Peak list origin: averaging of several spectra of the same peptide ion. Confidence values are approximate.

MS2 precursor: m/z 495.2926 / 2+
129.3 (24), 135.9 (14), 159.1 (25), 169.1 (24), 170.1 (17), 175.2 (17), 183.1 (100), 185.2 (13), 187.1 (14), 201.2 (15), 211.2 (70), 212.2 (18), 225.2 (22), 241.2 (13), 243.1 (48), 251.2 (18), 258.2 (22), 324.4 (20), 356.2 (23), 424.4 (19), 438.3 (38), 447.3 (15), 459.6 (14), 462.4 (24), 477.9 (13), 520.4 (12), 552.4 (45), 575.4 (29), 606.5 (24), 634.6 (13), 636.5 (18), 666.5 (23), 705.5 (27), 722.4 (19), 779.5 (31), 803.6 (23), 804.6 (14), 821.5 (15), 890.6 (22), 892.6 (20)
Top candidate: PLLNPVLHS - 99%
Residues whose order the peaks leave open: P5-V6, H8-S9
Ions assigned: y2 (243.1) | y3 (356.2) | y5 (552.4) | y6 (666.5) | y7 (779.5) | y8 (892.6) | b2 (211.2) | b3 (324.4) | b4 (438.3) | y2-H2O (225.2) | a2 (183.1) | a6 (606.5)

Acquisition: The sample comes from Zea mays. How were the ions fragmented? By HCD. Fragment tolerance: 0.5 m/z.